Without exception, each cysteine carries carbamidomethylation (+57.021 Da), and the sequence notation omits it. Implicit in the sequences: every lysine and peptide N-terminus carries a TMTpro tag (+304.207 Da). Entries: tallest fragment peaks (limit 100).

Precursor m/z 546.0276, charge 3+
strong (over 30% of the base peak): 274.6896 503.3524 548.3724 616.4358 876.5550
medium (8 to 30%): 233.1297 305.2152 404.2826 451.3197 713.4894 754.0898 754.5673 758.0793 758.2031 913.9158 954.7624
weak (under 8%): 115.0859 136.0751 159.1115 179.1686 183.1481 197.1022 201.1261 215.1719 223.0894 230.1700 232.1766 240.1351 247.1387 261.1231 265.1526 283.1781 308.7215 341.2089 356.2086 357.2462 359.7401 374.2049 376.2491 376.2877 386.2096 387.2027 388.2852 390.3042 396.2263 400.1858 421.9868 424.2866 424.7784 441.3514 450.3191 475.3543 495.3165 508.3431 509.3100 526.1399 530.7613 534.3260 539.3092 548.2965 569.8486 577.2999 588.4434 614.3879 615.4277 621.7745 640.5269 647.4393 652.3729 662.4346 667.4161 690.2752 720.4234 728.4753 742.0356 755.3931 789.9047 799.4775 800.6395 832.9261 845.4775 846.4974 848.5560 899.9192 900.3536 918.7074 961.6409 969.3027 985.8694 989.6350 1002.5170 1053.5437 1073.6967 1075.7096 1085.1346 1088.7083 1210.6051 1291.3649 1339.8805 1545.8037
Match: VVLPYLVPK
Posterior probability: 0.99
Other possibilities: none found
Modifications: only the fixed ones | Chemical formula: C68[13C]14H136N12[15N]4O17 | Precursor mass error: -0.7 ppm | Taxon: Homo sapiens | Residues the ladder does not order: none
Fragment annotation: b3 = 616.44, y2 = 548.37, b5 = 876.56, b2 = 503.35, y2++ = 274.69, b1 = 404.28, y1 = 451.32, b4 = 713.49, tag ion = 305.22, internal PY-CO = 233.13, a5 = 848.56, a6 = 961.64, y3 = 647.44, Y immonium = 136.08, a1 = 376.29, internal PY = 261.12, a3 = 588.44, a2 = 475.35, b6 = 989.64, internal LPY = 374.20, b7 = 1088.71

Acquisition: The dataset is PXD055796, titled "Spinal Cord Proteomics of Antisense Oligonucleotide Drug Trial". Sample from Homo sapiens. Sample conditions: run type: fraction series; material: spinal cord tissue; extract: high-pH reversed-phase peptide fraction; fraction: 54. The peptides come from proteins digested with trypsin. Note that the data were acquired on Orbitrap Astral with HCD fragmentation.